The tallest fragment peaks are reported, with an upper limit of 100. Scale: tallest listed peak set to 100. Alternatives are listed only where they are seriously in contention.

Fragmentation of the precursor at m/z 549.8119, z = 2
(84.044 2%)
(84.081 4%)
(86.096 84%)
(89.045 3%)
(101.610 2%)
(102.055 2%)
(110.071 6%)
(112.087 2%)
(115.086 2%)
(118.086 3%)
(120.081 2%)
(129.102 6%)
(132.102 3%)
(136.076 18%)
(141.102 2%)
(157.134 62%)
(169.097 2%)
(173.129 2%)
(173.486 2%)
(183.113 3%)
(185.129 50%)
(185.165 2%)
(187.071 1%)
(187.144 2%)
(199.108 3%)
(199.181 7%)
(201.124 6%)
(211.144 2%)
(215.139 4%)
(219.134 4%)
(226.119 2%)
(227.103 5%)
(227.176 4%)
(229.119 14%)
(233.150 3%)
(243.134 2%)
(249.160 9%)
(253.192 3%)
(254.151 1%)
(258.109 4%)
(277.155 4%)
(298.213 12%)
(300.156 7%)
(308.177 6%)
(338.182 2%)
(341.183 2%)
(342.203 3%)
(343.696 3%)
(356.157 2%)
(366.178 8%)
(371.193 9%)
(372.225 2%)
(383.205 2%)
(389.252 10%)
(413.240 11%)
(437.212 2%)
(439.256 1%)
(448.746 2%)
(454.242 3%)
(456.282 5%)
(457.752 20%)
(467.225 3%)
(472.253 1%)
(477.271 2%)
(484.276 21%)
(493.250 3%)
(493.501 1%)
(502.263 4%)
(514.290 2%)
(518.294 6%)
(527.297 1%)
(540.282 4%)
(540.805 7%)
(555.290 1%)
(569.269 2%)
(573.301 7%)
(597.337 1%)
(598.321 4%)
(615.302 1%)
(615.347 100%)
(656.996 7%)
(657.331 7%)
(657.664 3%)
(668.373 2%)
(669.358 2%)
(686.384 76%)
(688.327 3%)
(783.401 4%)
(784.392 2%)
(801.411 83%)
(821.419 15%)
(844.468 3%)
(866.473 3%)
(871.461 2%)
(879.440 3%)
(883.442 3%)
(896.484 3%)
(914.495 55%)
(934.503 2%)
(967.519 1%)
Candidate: ALLDAPERTL
ID confidence: secure, 99%
Precursor error: +1.1 ppm | Share of listed intensity explained: 79% | Bond coverage: 9 of 9 | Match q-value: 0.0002 | From protein: Zinc finger protein GLI2 (GLI2, P10070) | Neutral mass: 1097.609 Da
Labelled peaks:
84.044: imm E-H2O
86.096: imm L/I
102.055: imm E
112.087: imm R-NH3
132.102: y1
141.102: internal AP-CO
157.134: a2
169.097: internal AP
185.129: b2
187.071: internal DA
199.108: internal PE-CO
199.181: internal LL-CO
201.124: internal LD-CO
215.139: y2-H2O
227.103: internal PE
227.176: internal LL
229.119: internal LD
233.150: y2
298.213: b3
300.156: internal LDA
308.177: y5^2+
342.203: internal LLD
343.696: y6^2+
372.225: y3-NH3
383.205: internal PER
389.252: y3
413.240: b4
448.746: y8-H2O^2+
454.242: internal APER
456.282: a5
457.752: y8^2+
484.276: b5
514.290: y9^2+
518.294: y4
540.805: precursor-H2O^2+
597.337: y5-H2O
598.321: y5-NH3
615.347: y5
668.373: y6-H2O
669.358: y6-NH3
686.384: y6
783.401: y7-H2O
801.411: y7
866.473: b8
896.484: y8-H2O
914.495: y8
967.519: b9

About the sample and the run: The analysed material came from Homo sapiens. Sample conditions: run type: fraction series; strain: SK-N-MC expressing HLA-A*02:01; material: cells; health: Ewing sarcoma; treatment: interferon gamma; dose: 100 IU/mL; time: 24 h; extract: HLA class I peptides (bb7.2 immunoprecipitation); fraction: 9. A protease was not used on the sample before the peptides were measured. For these measurements the instrument was Orbitrap Fusion and fragmentation was done by HCD.